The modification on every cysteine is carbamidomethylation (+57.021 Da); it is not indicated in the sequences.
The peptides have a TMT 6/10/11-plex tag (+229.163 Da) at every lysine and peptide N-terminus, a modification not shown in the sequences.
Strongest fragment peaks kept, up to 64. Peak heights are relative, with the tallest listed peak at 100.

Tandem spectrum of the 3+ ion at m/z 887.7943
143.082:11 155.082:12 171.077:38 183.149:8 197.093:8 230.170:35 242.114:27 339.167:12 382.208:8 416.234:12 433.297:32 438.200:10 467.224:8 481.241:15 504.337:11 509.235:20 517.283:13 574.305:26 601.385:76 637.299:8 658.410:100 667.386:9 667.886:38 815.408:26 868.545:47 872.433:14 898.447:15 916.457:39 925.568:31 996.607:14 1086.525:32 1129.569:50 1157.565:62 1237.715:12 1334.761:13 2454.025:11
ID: GETGPSGTP(+15.99)GAP(+15.99)GPP(+15.99)GAAGPIGPAGK
Conf.: 70%
Alternative assignments: something unlisted 30%
Neutral mass: 2660.361 Da
Ion assignments: 143.082 (int(AA)), 155.082 (int(GP)), 171.077 (int(P(+15.99)G)), 230.170 (whole tag), 242.114 (int(GPS)), 339.167 (int(AP(+15.99)GP)), 416.234 (b2), 433.297 (y2), 438.200 (int(P(+15.99)GPP(+15.99)G)), 467.224 (int(PP(+15.99)GAAG)), 504.337 (y3), 509.235 (int(P(+15.99)GAP(+15.99)GP)), 517.283 (b3), 574.305 (b4), 601.385 (y4), 658.410 (y5), 667.886 (y13^2), 815.408 (b7), 868.545 (y7), 898.447 (b8-18), 916.457 (b8), 925.568 (y8), 996.607 (y9), 1086.525 (b10), 1129.569 (a11), 1157.565 (b11), 1237.715 (y12), 1334.761 (y13)

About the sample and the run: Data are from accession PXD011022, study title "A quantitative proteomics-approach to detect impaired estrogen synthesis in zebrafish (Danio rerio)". The sample under study is from Danio rerio. Recorded for this sample: material: testis; time: 21 days exposure. The peptides result from digestion with trypsin. The instrument in this experiment was Q Exactive.